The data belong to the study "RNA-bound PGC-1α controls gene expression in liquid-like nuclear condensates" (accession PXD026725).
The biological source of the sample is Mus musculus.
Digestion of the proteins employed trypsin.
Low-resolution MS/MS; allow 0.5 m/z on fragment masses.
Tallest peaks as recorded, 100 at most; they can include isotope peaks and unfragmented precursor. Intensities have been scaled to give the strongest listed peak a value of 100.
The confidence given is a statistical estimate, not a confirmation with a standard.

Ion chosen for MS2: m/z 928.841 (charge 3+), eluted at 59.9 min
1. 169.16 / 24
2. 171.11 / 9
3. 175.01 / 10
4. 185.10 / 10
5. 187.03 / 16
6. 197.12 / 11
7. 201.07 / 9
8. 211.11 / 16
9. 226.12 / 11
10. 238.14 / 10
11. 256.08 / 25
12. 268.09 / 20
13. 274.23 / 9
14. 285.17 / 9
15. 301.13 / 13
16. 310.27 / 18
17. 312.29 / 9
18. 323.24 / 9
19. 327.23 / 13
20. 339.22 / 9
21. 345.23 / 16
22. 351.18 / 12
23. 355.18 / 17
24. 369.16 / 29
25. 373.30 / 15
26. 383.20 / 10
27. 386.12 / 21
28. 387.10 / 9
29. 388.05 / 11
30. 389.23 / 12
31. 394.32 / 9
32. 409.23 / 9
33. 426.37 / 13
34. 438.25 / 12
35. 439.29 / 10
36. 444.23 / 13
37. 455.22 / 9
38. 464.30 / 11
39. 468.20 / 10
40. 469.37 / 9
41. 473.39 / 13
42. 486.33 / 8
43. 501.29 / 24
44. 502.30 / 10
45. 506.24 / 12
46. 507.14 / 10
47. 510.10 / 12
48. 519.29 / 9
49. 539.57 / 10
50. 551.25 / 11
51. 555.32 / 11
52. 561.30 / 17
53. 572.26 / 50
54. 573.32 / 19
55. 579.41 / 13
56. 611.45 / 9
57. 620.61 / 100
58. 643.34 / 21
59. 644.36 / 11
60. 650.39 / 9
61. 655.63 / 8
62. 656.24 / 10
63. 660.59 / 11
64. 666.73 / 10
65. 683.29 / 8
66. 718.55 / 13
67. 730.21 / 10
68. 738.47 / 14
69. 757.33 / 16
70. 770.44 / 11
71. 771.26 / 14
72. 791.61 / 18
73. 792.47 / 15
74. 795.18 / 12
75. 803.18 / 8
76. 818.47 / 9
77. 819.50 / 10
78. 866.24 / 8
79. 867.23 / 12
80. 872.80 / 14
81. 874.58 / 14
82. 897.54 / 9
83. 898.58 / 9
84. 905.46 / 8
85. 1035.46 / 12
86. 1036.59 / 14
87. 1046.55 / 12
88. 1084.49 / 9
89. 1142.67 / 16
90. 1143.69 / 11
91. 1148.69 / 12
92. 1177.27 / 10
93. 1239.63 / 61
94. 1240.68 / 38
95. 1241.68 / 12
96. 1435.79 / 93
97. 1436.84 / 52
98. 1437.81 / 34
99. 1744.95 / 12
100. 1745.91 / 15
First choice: VSSVVAEPVATPLVPVPPQVGSC(cam)KPGGR
Probability: 90%
Molecular formula: C123H206N34O37S
Calculated monoisotopic mass: 2783.5004 Da
Backbone bonds with an ion: 10 of 27
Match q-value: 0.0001
Order not shown by the fragments: V1-S2, V5-T11, P12-V14, P15-V16, P18-V20, G21-K24, P25-G27
What each peak is: 169.16 -> b2-H2O | 175.01 -> y1 | 187.03 -> b2 | 256.08 -> b3-H2O | 274.23 -> b3 | 355.18 -> b4-H2O | 369.16 -> y4-NH3 | 373.30 -> b4 | 386.12 -> y4 | 572.26 -> y11^2 | 620.61 -> y12^2 | 718.55 -> y14^2 | 818.47 -> y8 | 1142.67 -> y11 | 1143.69 -> y11 13C | 1239.63 -> y12 | 1240.68 -> y12 13C | 1435.79 -> y14 | 1436.84 -> y14 13C | 1744.95 -> y17 | 1745.91 -> y17 13C